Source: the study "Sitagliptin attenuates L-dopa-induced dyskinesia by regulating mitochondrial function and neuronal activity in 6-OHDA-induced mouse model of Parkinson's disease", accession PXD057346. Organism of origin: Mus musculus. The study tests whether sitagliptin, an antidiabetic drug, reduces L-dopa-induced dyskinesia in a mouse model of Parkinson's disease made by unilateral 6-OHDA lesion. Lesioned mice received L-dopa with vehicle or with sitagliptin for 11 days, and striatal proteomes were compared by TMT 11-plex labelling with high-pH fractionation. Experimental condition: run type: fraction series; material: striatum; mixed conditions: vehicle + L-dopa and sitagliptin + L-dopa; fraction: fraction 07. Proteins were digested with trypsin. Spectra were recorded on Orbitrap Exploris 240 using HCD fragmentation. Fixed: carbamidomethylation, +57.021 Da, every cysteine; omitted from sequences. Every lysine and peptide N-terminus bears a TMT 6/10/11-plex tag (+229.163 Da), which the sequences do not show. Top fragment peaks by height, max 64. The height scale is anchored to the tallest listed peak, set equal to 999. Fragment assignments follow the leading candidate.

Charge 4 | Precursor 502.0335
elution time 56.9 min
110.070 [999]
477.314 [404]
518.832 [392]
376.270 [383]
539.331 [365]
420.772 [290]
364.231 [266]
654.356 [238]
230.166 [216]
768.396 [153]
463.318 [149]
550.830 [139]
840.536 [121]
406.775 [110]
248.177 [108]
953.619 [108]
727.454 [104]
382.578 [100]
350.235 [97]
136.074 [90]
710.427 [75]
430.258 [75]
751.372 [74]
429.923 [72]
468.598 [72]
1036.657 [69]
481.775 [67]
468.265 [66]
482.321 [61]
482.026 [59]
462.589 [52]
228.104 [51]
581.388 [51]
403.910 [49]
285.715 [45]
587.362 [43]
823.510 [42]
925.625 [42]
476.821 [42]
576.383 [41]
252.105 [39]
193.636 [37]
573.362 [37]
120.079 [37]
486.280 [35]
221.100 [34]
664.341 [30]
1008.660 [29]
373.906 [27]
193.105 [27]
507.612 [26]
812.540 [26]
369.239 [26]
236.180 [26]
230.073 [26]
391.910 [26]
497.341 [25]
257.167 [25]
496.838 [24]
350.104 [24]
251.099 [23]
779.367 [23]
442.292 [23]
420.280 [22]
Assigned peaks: 376.270 (y1 +K), 539.331 (y2 +Y), 654.356 (y3 +D), 768.396 (y4 +N), 193.636 (b1++ +R), 727.454 (b4 +LVE), 364.231 (b4++), 840.536 (b5 +L), 420.772 (b5++), 953.619 (b6 +L), 477.314 (b6++), 550.830 (b7++ +M(ox)), 751.372 (y4-NH3), 482.321 (b2-NH3), 581.388 (b3-NH3), 710.427 (b4-NH3), 823.510 (b5-NH3), 1036.657 (b7-CH4SO), 812.540 (a5), 925.625 (a6), 230.073 (int ND), 252.105 (int HN), 110.070 (immonium H), 136.074 (immonium Y), 230.166 (whole tag)
Assignment: RLVELLM(ox)HNDYK
Conf.: high
Mods: oxidation on M7
Chemical formula: C84[13C]8H151N21[15N]2O24S
Theoretical neutral mass: 2004.1232 Da
Matched intensity: 66%
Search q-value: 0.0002
Stretches of unproven order: L2-E4